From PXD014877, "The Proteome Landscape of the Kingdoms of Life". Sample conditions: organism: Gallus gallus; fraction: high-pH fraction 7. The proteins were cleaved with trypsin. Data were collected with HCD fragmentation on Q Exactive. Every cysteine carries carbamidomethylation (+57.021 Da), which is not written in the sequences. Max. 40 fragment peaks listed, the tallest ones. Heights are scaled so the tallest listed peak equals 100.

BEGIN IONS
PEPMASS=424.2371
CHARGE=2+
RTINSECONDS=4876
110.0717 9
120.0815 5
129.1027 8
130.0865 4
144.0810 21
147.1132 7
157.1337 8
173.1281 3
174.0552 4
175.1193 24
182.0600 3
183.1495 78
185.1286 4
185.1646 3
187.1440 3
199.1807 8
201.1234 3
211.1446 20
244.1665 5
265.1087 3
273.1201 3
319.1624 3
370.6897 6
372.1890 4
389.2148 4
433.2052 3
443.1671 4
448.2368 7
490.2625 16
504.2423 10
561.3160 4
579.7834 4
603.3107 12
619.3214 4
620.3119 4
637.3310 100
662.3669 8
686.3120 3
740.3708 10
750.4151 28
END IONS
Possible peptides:
* PIFTVDR - 45%
* PLFTVDR - 45%
Neutral mass: 846.460 Da
Labelled peaks (first sequence): immonium F 120.0815; internal TV-CO 173.1281; y1 175.1193; a2 183.1495; internal TV 201.1234; b2 211.1446; y2-NH3 273.1201; y3-NH3 372.1890; y3 389.2148; y4 490.2625; y5-H2O 619.3214; y5 637.3310; y6 750.4151